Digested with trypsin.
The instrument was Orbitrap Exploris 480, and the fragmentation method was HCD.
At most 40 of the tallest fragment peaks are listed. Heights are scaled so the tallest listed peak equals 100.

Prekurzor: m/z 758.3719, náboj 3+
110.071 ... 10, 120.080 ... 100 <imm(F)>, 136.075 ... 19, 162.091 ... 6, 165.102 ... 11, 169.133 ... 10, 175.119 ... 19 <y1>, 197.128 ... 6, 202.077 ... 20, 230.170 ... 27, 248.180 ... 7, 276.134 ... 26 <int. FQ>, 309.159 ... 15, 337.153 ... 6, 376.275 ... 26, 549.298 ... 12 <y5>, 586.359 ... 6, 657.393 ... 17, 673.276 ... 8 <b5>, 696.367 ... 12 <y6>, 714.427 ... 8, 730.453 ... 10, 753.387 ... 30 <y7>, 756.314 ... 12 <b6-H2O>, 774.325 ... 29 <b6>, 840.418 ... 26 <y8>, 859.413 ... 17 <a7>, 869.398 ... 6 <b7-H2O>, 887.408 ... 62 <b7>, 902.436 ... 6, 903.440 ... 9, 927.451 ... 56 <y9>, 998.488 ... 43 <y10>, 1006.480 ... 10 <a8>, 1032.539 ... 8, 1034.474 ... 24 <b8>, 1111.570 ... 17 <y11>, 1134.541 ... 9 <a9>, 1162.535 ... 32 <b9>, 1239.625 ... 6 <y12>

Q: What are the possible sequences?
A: EREEETIFQLASSGFSSTVR
Match confidence: 99%
Next best: none